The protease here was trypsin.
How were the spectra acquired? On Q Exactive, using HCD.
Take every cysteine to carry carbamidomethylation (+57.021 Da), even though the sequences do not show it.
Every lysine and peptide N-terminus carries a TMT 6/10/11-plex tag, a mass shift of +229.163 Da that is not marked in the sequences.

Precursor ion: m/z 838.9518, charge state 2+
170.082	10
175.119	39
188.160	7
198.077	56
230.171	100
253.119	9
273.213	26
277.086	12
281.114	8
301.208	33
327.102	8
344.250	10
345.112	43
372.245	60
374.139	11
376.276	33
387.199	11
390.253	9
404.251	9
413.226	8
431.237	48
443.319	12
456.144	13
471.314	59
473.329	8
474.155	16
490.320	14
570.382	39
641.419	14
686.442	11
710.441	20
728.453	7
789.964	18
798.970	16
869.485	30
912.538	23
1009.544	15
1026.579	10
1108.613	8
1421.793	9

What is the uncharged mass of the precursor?
Mass (neutral) 1675.889 Da, computed as (m/z − 1.00728) × 2.

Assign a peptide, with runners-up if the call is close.
AAVVAS[Phospho]PLLDQQR [confident]

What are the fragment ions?
ion	m/z
intact tag	230.17
b2	372.25
b3	471.31
y3	431.24
y1	175.12
b4	570.38
b1	301.21
y7	869.49
a1	273.21
b6-H3PO4	710.44
parent-H3PO4^2	789.96
y9-H3PO4	1009.54
b5	641.42
a3	443.32
a2	344.25
y10-H3PO4	1108.61
y3-H2O	413.23